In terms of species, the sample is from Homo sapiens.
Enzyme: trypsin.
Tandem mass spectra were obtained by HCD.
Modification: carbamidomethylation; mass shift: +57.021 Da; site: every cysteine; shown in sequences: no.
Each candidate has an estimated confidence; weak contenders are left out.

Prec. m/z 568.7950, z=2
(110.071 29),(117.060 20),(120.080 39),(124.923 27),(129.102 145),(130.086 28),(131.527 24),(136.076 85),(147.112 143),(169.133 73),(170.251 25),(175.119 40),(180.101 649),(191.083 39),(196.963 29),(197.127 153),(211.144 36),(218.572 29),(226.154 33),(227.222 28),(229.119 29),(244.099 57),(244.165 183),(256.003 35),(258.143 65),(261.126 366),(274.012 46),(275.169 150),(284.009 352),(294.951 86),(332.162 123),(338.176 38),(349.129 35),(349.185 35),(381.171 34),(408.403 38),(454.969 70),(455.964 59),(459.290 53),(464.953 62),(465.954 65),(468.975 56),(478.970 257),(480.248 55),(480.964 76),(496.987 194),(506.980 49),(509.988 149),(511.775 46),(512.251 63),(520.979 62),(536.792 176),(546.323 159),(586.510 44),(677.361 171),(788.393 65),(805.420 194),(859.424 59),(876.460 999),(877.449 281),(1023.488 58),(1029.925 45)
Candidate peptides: {"IM[+15.9949]AQMSALQK": "high"}
Modifications: oxidation on M2
Molecular formula: C47H85N13O15S2
Calculated monoisotopic mass: 1135.5730 Da
Mass error: +2.2 ppm
Share of listed intensity explained: 47%
From protein: E3 ubiquitin-protein ligase UBR1 (UBR1, Q8IWV7)
Location: 1033-1042
Neutral mass: 1135.575 Da
Order not fixed by the main ion series: A7-L8
Ions assigned:
* 129.102 = y1-H2O
* 130.086 = y1-NH3
* 147.112 = y1
* 197.127 = b2-CH4SO
* 258.143 = y2-NH3
* 261.126 = b2
* 275.169 = y2
* 332.162 = b3
* 459.290 = y4
* 480.248 = y9-CH4SO++
* 512.251 = y9++
* 536.792 = precursor-CH4SO++
* 546.323 = y5
* 677.361 = y6
* 788.393 = y7-NH3
* 805.420 = y7
* 859.424 = y8-NH3
* 876.460 = y8
* 1023.488 = y9